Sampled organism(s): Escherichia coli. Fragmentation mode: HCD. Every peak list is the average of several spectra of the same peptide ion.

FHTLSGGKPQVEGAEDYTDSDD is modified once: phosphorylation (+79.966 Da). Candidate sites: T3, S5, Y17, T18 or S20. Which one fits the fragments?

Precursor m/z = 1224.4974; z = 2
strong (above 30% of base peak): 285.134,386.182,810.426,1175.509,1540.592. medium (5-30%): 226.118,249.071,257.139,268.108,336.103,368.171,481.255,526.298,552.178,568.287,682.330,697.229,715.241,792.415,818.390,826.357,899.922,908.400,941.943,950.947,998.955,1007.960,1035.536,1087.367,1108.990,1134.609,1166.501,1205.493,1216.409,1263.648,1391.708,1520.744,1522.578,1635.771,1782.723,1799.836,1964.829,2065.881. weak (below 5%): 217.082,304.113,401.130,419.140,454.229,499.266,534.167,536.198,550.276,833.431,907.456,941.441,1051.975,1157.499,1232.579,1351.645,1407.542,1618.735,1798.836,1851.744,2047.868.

With the modification at S5, the peptide reads FHTLS(ph)GGKPQVEGAEDYTDSDD. b3 at 386.182 and b4 at 499.266 can be matched with the modification on S5, but not with it on T3. S5 accounts for y6 at 715.241, b8 at 908.400 and y14 at 1540.592, which Y17 cannot do. Fits S5, not T18: y5 at 552.178, b8 at 908.400 and y14 at 1540.592.

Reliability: high, 99%
Fragment ions: {"y2": 249.07, "y3": 336.10, "y5": 552.18, "y6": 715.24, "y10": 1087.37, "y11": 1216.41, "y14": 1540.59, "y17": 1782.72, "b2": 285.13, "b3": 386.18, "b4": 499.27, "b8": 908.40, "b11": 1232.58, "b15": 1618.74, "y5-H2O": 534.17, "y6-H2O": 697.23, "y14-H2O": 1522.58, "y18-H3PO4": 1851.74, "y19-H3PO4": 1964.83, "y20-H3PO4": 2065.88, "b3-H2O": 368.17, "b4-H2O": 481.26, "b5-H3PO4": 568.29, "b7-H3PO4": 682.33, "b8-H3PO4": 810.43, "b10-H3PO4": 1035.54, "b11-H3PO4": 1134.61, "b12-H3PO4": 1263.65, "b14-H3PO4": 1391.71, "b15-H3PO4": 1520.74, "b16-H3PO4": 1635.77, "b16-H3PO4++": 818.39, "b17-H3PO4": 1798.84, "b17-H3PO4++": 899.92, "b19-H3PO4++": 1007.96, "b21-H3PO4++": 1108.99, "a2": 257.14, "precursor-H3PO4++": 1175.51, "internal-TD": 217.08, "internal-PQ": 226.12, "internal-TDS": 304.11, "internal-TDSD": 419.14, "internal-PQVE": 454.23, "b17-H3PO4 iso1": 1799.84}